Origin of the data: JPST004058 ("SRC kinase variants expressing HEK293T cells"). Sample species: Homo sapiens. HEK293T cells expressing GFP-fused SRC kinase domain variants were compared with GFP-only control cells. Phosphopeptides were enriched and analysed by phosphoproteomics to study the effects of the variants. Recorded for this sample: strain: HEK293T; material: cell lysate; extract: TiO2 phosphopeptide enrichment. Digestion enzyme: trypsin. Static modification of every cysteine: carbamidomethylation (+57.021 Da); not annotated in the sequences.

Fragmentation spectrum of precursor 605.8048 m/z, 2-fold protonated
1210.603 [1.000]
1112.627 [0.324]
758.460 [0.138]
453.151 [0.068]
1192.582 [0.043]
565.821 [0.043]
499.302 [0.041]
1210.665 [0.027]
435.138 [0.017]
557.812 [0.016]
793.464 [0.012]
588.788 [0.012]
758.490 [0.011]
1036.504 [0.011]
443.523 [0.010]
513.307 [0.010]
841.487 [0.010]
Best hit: DRT(ph)PPLLYR
Estimated confidence: 0.99
Other contenders: none
Modifications: phosphorylation on T3; Chemical formula: C51H84N15O17P; Monoisotopic mass: 1209.5907 Da; Intensity explained: 72%; From protein: RNA-binding protein 15 (RBM15, Q96T37); Position in protein: 566-574; Neutral mass: 1209.595 Da; Residues the ladder does not order: D1-T3, P4-Y8
Explained peaks: 435.138 b3-18 | 453.151 b3 | 499.302 y8-98^2 | 758.460 y6 | 841.487 y7-98 | 1036.504 b8 | 1210.603 prec